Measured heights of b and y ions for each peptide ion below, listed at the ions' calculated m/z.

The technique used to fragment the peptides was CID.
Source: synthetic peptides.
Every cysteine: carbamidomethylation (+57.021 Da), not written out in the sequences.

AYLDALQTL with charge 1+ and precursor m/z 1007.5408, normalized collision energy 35
{348.192, 2} [b3]
{361.208, 4} [y3]
{463.219, 11} [b4]
{474.292, 6} [y4]
{534.256, 30} [b5]
{545.329, 3} [y5]
{647.340, 97} [b6]
{660.356, 11} [y6]
{773.440, 11} [y7]
{775.398, 100} [b7]
{876.446, 91} [b8]
{936.504, 1} [y8]

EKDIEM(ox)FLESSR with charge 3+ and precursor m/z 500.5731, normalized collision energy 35
{175.095, 3} [y3++]
{175.119, 3} [y1]
{187.090, 1} [b3++]
{243.632, 2} [b4++]
{258.145, 1} [b2]
{296.158, 6} [y5++]
{349.183, 26} [y3]
{369.693, 4} [y6++]
{373.172, 9} [b3]
{381.671, 2} [b6++]
{478.226, 100} [y4]
{486.256, 2} [b4]
{507.732, 1} [y8++]
{564.274, 1} [y9++]
{591.310, 17} [y5]
{615.298, 2} [b5]
{619.784, 6} [b10++]
{621.787, 1} [y10++]
{685.835, 1} [y11++]
{738.378, 7} [y6]
{762.334, 2} [b6]
{885.413, 1} [y7]
{909.402, 5} [b7]
{1014.456, 1} [y8]
{1022.486, 1} [b8]
{1151.529, 1} [b9]
{1238.561, 1} [b10]
{1242.567, 1} [y10]

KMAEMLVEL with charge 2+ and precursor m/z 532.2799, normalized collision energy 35
{260.143, 2} [b2]
{261.145, 16} [y2]
{296.135, 1} [b5++]
{331.180, 2} [b3]
{352.677, 1} [b6++]
{360.213, 5} [y3]
{402.211, 8} [b7++]
{460.222, 8} [b4]
{466.733, 100} [b8++]
{473.297, 8} [y4]
{591.263, 8} [b5]
{604.337, 5} [y5]
{704.347, 13} [b6]
{733.380, 3} [y6]
{803.415, 56} [b7]
{804.417, 23} [y7]
{932.458, 40} [b8]
{935.458, 1} [y8]

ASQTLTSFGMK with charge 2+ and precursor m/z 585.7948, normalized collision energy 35
{278.153, 3} [y2]
{287.135, 3} [b3]
{335.175, 11} [y3]
{388.183, 14} [b4]
{392.207, 1} [y7++]
{482.243, 12} [y4]
{501.267, 39} [b5]
{506.760, 51} [y9++]
{550.276, 5} [y10++]
{569.275, 34} [y5]
{602.314, 8} [b6]
{670.323, 100} [y6]
{689.346, 4} [b7]
{783.407, 26} [y7]
{836.415, 4} [b8]
{884.455, 40} [y8]
{893.436, 3} [b9]
{1012.513, 5} [y9]
{1024.477, 8} [b10]

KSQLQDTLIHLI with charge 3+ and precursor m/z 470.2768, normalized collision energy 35
{132.102, 1} [y1]
{216.134, 2} [b2]
{229.142, 1} [b4++]
{245.186, 3} [y2]
{248.168, 1} [y4++]
{293.171, 12} [b5++]
{304.710, 5} [y5++]
{344.193, 3} [b3]
{350.685, 4} [b6++]
{355.234, 5} [y6++]
{382.245, 8} [y3]
{401.209, 28} [b7++]
{412.747, 4} [y7++]
{457.751, 64} [b8++]
{495.329, 100} [y4]
{514.293, 6} [b9++]
{533.319, 3} [y9++]
{582.822, 7} [b10++]
{585.336, 5} [b5]
{597.348, 1} [y10++]
{608.413, 22} [y5]
{639.364, 19} [b11++]
{700.362, 4} [b6]
{709.461, 4} [y6]
{801.410, 9} [b7]
{824.488, 9} [y7]
{914.494, 1} [b8]
{952.546, 1} [y8]
{1027.578, 1} [b9]

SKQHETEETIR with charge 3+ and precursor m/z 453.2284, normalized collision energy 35
{172.600, 2} [b3++]
{175.119, 27} [y1]
{195.129, 6} [y3++]
{216.134, 17} [b2]
{241.130, 14} [b4++]
{288.203, 18} [y2]
{305.651, 59} [b5++]
{324.172, 8} [y5++]
{344.193, 15} [b3]
{356.175, 50} [b6++]
{374.695, 16} [y6++]
{389.251, 71} [y3]
{420.696, 100} [b7++]
{439.217, 88} [y7++]
{481.252, 42} [b4]
{485.217, 40} [b8++]
{507.746, 36} [y8++]
{518.293, 70} [y4]
{535.741, 29} [b9++]
{571.775, 71} [y9++]
{592.283, 13} [b10++]
{610.294, 17} [b5]
{635.823, 16} [y10++]
{647.336, 38} [y5]
{711.342, 3} [b6]
{748.384, 47} [y6]
{840.385, 2} [b7]
{877.426, 15} [y7]
{969.427, 2} [b8]
{1014.485, 1} [y8]

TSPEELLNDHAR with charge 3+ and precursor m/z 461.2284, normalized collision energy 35
{175.119, 2} [y1]
{189.087, 100} [b2]
{192.111, 2} [y3++]
{246.156, 2} [y2]
{249.625, 1} [y4++]
{286.140, 1} [b3]
{306.646, 3} [y5++]
{363.188, 4} [y6++]
{383.215, 3} [y3]
{415.182, 3} [b4]
{419.730, 7} [y7++]
{498.242, 2} [y4]
{544.225, 2} [b5]
{548.773, 16} [y9++]
{568.765, 1} [b10++]
{604.283, 1} [b11++]
{612.285, 4} [y5]
{640.815, 20} [y11++]
{657.309, 2} [b6]
{725.369, 1} [y6]
{770.393, 1} [b7]
{838.453, 1} [y7]
{967.496, 1} [y8]
{999.463, 1} [b9]

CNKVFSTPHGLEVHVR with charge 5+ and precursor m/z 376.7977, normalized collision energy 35
{137.597, 1} [y2++]
{170.776, 3} [y4+++]
{175.119, 6} [y1]
{202.092, 1} [b3++]
{206.127, 10} [y3++]
{251.485, 5} [y6+++]
{251.626, 5} [b4++]
{255.661, 46} [y4++]
{274.187, 12} [y2]
{275.081, 7} [b2]
{316.179, 11} [y8+++]
{320.182, 6} [y5++]
{325.160, 8} [b5++]
{348.530, 58} [y9+++]
{357.840, 28} [b9+++]
{368.676, 28} [b6++]
{376.724, 1} [y6++]
{376.847, 1} [b10+++]
{382.212, 6} [y10+++]
{403.176, 14} [b3]
{405.235, 30} [y7++]
{411.223, 43} [y11+++]
{411.246, 43} [y3]
{414.541, 6} [b11+++]
{419.200, 1} [b7++]
{457.556, 28} [b12+++]
{460.246, 100} [y12+++]
{473.764, 22} [y8++]
{490.578, 3} [b13+++]
{493.269, 5} [y13+++]
{502.244, 10} [b4]
{510.315, 4} [y4]
{522.291, 29} [y9++]
{536.256, 2} [b9++]
{536.265, 2} [b14+++]
{564.766, 1} [b10++]
{569.287, 1} [b15+++]
{572.815, 11} [y10++]
{573.981, 3} [y15+++]
{616.331, 9} [y11++]
{621.308, 5} [b11++]
{639.357, 3} [y5]
{649.313, 1} [b5]
{685.830, 3} [b12++]
{689.865, 1} [y12++]
{735.364, 1} [b13++]
{736.345, 1} [b6]
{739.399, 1} [y13++]
{752.441, 1} [y6]
{803.447, 1} [y14++]
{809.463, 1} [y7]
{837.392, 1} [b7]
{853.428, 1} [b15++]
{934.445, 1} [b8]
{946.522, 1} [y8]

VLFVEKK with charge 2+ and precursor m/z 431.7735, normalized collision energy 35
{147.113, 2} [y1]
{213.160, 20} [b2]
{275.208, 19} [y2]
{325.697, 11} [y5++]
{358.721, 1} [b6++]
{360.228, 6} [b3]
{382.239, 10} [y6++]
{404.250, 3} [y3]
{459.297, 2} [b4]
{503.319, 13} [y4]
{588.339, 14} [b5]
{650.387, 100} [y5]
{716.434, 1} [b6]
{763.471, 7} [y6]

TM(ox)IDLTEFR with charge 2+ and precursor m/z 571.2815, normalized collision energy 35
{175.119, 1} [y1]
{249.090, 29} [b2]
{322.187, 16} [y2]
{333.184, 1} [y5++]
{362.174, 13} [b3]
{447.240, 1} [y7++]
{451.230, 11} [y3]
{477.201, 10} [b4]
{520.758, 7} [y8++]
{552.278, 25} [y4]
{590.285, 5} [b5]
{665.362, 15} [y5]
{691.333, 4} [b6]
{780.389, 52} [y6]
{820.376, 5} [b7]
{893.473, 100} [y7]
{967.444, 2} [b8]
{1040.508, 1} [y8]

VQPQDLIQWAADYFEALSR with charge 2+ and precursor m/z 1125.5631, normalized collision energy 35
{375.235, 1} [y3]
{446.272, 2} [y4]
{453.246, 1} [b4]
{536.259, 1} [y9++]
{568.273, 1} [b5]
{575.315, 2} [y5]
{681.357, 2} [b6]
{722.383, 5} [y6]
{785.388, 1} [y13++]
{794.441, 5} [b7]
{885.446, 6} [y7]
{899.444, 1} [y15++]
{922.499, 4} [b8]
{963.473, 1} [y16++]
{1000.473, 6} [y8]
{1012.000, 100} [y17++]
{1071.510, 12} [y9]
{1076.029, 1} [y18++]
{1108.579, 10} [b9]
{1142.548, 15} [y10]
{1179.616, 5} [b10]
{1250.653, 3} [b11]
{1328.627, 13} [y11]
{1365.680, 2} [b12]
{1456.686, 11} [y12]
{1528.743, 2} [b13]
{1569.770, 5} [y13]
{1675.812, 1} [b14]
{1682.854, 1} [y14]
{1797.881, 1} [y15]
{1804.854, 1} [b15]
{1875.891, 1} [b16]
{1925.939, 1} [y16]
{1988.975, 1} [b17]